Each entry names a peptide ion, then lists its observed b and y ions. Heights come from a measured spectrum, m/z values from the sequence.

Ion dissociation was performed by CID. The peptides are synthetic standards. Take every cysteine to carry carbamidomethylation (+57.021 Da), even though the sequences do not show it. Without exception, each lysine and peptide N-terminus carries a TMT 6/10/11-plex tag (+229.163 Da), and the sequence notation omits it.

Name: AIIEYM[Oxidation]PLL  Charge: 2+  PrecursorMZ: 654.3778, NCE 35
245.1860 = 20 y2
342.2387 = 450 y3
414.2914 = 20 b2
489.2741 = 50 y4
527.3754 = 40 b3
781.3801 = 10 y6
819.4814 = 80 b5
894.4641 = 10 y7
966.5168 = 999 b6

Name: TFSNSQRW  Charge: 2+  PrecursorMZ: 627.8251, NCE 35
205.0972 = 50 y1
331.2179 = 260 b1
361.1983 = 60 y2
478.2863 = 260 b2
489.2568 = 70 y3
525.7802 = 999 b7^2
565.3184 = 240 b3
576.2889 = 110 y4
679.3613 = 310 b4
690.3318 = 90 y5
766.3933 = 260 b5
777.3638 = 200 y6
894.4518 = 410 b6
924.4323 = 400 y7

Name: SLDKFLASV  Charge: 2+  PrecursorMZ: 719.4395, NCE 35
317.2022 = 40 b1
430.2863 = 40 b2
447.2865 = 10 y6^2
451.7892 = 100 b4^2
525.3234 = 220 b5^2
545.3132 = 500 b3
581.8654 = 829 b6^2
617.3840 = 999 b7^2
660.9000 = 639 b8^2
893.5658 = 390 y6
902.5712 = 20 b4
1008.5927 = 50 y7
1049.6395 = 20 b5
1121.6768 = 30 y8
1162.7236 = 20 b6